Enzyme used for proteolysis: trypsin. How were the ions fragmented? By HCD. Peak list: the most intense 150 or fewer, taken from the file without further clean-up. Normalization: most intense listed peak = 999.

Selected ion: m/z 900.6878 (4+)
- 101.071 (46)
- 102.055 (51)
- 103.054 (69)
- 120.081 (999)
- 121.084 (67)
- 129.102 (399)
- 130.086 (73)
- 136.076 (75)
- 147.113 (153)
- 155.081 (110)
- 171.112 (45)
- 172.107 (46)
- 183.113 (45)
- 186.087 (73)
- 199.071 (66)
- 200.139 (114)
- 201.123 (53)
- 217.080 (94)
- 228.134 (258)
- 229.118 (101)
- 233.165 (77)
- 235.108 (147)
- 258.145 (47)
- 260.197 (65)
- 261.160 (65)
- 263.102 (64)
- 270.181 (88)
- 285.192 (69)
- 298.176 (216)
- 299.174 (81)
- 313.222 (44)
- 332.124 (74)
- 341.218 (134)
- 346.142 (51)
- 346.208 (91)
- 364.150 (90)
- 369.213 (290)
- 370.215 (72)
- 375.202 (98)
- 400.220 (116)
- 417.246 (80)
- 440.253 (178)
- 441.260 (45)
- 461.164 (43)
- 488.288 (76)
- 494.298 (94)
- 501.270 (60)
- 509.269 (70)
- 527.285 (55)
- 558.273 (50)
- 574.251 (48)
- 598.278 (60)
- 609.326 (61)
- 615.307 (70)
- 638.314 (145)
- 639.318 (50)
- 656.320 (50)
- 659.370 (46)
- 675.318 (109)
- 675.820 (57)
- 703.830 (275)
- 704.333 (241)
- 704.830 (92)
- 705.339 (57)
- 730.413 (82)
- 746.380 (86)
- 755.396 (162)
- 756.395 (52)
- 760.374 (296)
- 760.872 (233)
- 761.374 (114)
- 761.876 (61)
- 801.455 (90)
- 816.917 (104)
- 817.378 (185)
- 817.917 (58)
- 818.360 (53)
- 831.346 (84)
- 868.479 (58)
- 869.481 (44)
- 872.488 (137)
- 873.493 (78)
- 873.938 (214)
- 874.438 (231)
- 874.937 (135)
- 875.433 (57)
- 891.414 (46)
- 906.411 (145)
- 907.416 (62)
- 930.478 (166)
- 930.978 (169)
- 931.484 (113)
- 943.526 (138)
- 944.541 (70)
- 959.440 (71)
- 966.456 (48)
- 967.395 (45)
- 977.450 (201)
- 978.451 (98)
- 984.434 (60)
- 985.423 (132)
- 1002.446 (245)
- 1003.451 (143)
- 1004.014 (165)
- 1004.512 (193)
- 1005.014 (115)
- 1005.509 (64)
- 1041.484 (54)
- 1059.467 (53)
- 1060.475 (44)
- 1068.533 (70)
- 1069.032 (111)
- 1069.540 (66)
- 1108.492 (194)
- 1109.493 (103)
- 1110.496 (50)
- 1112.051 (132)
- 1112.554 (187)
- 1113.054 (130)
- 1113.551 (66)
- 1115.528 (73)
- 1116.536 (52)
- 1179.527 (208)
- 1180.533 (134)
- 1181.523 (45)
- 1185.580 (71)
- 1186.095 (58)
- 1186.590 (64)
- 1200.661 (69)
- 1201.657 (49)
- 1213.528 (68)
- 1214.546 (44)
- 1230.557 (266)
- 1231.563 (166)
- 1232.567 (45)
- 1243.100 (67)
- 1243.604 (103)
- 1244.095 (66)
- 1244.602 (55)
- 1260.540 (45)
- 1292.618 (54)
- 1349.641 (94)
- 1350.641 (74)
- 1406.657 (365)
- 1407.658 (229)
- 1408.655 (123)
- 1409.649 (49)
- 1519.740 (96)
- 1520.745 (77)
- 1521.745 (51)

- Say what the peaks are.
  imm(Q) 101.071, imm(E) 102.055, imm(F) 120.081, imm(F) isotope 121.084, y1-H2O 129.102, y1-NH3 130.086, y1 147.113, IG internal 171.112, b1 172.107, GQ internal 186.087, DT-H2O internal 199.071, LN-CO internal 200.139, LD-CO internal 201.123, DT internal 217.080, LN internal 228.134, LD internal 229.118, FL-CO internal 233.165, FS internal 235.108, y2 260.197, FL internal 261.160, DF internal 263.102, b2 285.192, LNL internal 341.218, FSE-H2O internal 346.142, FSE internal 364.150, FLN internal 375.202, b3 400.220, FLNL internal 488.288, y4 494.298, b4 501.270, b10^2+ 558.273, b5-NH3 598.278, y5 609.326, b5 615.307, y12^2+ 675.318, y12^2+ isotope 675.820, y13^2+ 703.830, y13^2+ isotope 704.333, y13^2+ 2nd isotope 704.830, y6 746.380, y14^2+ 760.374, y14^2+ isotope 760.872, y14^2+ 2nd isotope 761.374, y14^2+ 3rd isotope 761.876, y15^2+ 816.917, b7 817.378, y16^2+ 873.938, y16^2+ isotope 874.438, y16^2+ 2nd isotope 874.937, y16^2+ 3rd isotope 875.433, y7 906.411, y7 isotope 907.416, y17^2+ 930.478, y17^2+ isotope 930.978, y17^2+ 2nd isotope 931.484, y8-H2O 959.440, y8 977.450, y8 isotope 978.451, b9-NH3 985.423, b9 1002.446, b9 isotope 1003.451, y18^2+ 1004.014, y18^2+ isotope 1004.512, y18^2+ 2nd isotope 1005.014, y18^2+ 3rd isotope 1005.509, y19^2+ 1068.533, y19^2+ isotope 1069.032, y19^2+ 2nd isotope 1069.540, y9 1108.492, y9 isotope 1109.493, y9 2nd isotope 1110.496, y20^2+ 1112.051, y20^2+ isotope 1112.554, y20^2+ 2nd isotope 1113.054, y20^2+ 3rd isotope 1113.551, b10 1115.528, b10 isotope 1116.536, y10 1179.527, y10 isotope 1180.533, y21^2+ 1185.580, b11-NH3 1213.528, b11 1230.557, b11 isotope 1231.563, b11 2nd isotope 1232.567, y22^2+ 1243.100, y22^2+ isotope 1243.604, y22^2+ 2nd isotope 1244.095, y22^2+ 3rd isotope 1244.602, y11 1292.618, y12 1349.641, y12 isotope 1350.641, y13 1406.657, y13 isotope 1407.658, y13 2nd isotope 1408.655, y13 3rd isotope 1409.649, y14 1519.740, y14 isotope 1520.745, y14 2nd isotope 1521.745

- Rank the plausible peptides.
  #1 [Carbamyl]-KLDTNSDGQLDFSEFLNLIGGLAMAC[Carbamidomethyl]HDSFLK [very high, 99%]

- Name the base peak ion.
  m/z 120.081 is imm(F): the immonium ion of phenylalanine.